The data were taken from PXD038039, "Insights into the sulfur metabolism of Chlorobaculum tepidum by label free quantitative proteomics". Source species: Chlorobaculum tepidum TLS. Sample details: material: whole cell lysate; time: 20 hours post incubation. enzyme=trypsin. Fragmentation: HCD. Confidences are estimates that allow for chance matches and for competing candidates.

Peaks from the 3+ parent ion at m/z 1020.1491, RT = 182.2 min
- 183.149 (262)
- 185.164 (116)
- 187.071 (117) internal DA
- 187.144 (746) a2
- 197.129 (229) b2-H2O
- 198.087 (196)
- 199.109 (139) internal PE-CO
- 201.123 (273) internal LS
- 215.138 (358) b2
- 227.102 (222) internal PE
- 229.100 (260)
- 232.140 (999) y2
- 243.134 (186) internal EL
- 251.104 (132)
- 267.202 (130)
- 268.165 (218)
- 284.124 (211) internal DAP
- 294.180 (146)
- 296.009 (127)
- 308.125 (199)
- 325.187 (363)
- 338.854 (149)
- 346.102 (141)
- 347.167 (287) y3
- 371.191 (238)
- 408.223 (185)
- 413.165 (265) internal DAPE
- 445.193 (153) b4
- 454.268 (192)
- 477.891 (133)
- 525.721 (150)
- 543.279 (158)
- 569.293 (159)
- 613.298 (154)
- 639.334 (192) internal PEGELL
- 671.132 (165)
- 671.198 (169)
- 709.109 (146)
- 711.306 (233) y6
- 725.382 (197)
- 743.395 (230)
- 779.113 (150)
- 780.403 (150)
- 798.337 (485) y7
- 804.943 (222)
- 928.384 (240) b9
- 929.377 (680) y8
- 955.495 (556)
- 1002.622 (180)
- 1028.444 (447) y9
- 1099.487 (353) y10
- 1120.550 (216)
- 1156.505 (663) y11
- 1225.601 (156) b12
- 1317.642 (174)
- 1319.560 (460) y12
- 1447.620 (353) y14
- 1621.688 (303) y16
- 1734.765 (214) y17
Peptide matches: {"TIDDAPEGELLAVLSSGAYGAVMSSNYN[Deamidated]GR": "98%"}
Mass error: +0.6 ppm | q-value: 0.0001 | Source protein: Diaminopimelate decarboxylase (lysA, Q8KCP2) | Position in protein: 357-386 | Taxon: Chlorobaculum tepidum | Order not shown by the fragments: T1-I2, A5-E9, L10-A12, G17-A18, S25-Y27, G29-R30